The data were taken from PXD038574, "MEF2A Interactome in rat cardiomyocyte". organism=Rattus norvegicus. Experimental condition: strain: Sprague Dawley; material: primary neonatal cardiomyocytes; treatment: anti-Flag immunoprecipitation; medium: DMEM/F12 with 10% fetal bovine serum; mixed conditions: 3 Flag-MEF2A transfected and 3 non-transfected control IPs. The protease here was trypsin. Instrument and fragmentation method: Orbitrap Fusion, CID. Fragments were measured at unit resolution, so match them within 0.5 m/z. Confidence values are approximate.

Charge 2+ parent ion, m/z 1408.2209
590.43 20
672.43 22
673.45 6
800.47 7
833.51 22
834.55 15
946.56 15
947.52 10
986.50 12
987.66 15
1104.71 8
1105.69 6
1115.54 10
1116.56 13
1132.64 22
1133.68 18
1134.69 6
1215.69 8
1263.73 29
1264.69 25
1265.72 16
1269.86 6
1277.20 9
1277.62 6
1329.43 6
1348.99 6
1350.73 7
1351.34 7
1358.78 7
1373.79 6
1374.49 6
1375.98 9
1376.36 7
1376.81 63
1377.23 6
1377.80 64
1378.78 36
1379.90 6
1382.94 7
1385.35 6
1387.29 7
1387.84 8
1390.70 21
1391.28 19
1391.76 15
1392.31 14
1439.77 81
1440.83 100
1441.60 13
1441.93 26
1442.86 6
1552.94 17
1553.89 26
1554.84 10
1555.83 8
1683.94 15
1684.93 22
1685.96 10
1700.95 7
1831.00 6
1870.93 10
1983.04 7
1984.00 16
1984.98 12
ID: [iTRAQ8plex]-LGDQDLWMLPQVEWQPGETLR [0.99]
Monoisotopic mass: 2814.4318 Da
Precursor neutral mass: 2814.427 Da
Annotated peaks: 672.43 [y6], 800.47 [y7], 986.50 [y8], 1439.77 [y12], 1552.94 [y13], 1683.94 [y14], 1983.04 [y16], 590.43 [b3], 833.51 [b5], 946.56 [b6], 1132.64 [b7], 1263.73 [b8], 1376.81 [b9], 1700.95 [b12], 1358.78 [b9-H2O], 1104.71 [a7], 1115.54 [y9 or b7-NH3], 673.45 [y6 M+1], 834.55 [b5 M+1], 947.52 [b6 M+1], 1133.68 [b7 M+1], 1264.69 [b8 M+1]